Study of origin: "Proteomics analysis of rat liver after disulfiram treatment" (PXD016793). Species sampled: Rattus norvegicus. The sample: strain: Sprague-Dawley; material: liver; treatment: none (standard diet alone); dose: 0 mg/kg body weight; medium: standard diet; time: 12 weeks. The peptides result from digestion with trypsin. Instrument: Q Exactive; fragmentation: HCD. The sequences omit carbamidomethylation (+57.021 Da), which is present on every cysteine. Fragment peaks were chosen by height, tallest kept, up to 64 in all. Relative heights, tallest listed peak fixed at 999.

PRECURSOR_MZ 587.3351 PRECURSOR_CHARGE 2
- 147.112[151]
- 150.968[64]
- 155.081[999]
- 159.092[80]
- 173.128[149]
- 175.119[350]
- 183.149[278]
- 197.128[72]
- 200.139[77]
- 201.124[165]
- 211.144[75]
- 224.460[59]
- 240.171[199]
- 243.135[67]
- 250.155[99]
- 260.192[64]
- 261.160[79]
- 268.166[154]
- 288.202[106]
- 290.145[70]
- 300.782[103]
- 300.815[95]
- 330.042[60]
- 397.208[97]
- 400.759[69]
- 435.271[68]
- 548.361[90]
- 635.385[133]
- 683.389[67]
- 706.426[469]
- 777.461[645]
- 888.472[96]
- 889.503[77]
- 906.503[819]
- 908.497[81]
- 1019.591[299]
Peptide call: GPIEAASLFLR
Confidence in the match: firm
Chemical formula: C54H88N14O15
Theoretical neutral mass: 1172.6554 Da
Precursor mass error: +0.2 ppm
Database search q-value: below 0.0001
Precursor neutral mass: 1172.656 Da
Residues the ladder does not order: G1-P2
Peaks accounted for:
- 147.112[151] (none)
- 150.968[64] (none)
- 155.081[999] (b2)
- 159.092[80] (none)
- 173.128[149] (int(SL-CO))
- 175.119[350] (y1)
- 183.149[278] (int(PI-CO))
- 197.128[72] (none)
- 200.139[77] (none)
- 201.124[165] (int(SL))
- 211.144[75] (int(PI))
- 224.460[59] (none)
- 240.171[199] (a3)
- 243.135[67] (int(IE))
- 250.155[99] (b3-H2O)
- 260.192[64] (none)
- 261.160[79] (int(LF))
- 268.166[154] (b3)
- 288.202[106] (y2)
- 290.145[70] (none)
- 300.782[103] (none)
- 300.815[95] (none)
- 330.042[60] (none)
- 397.208[97] (b4)
- 400.759[69] (none)
- 435.271[68] (y3)
- 548.361[90] (y4)
- 635.385[133] (y5)
- 683.389[67] (none)
- 706.426[469] (y6)
- 777.461[645] (y7)
- 888.472[96] (none)
- 889.503[77] (none)
- 906.503[819] (y8)
- 908.497[81] (none)
- 1019.591[299] (y9)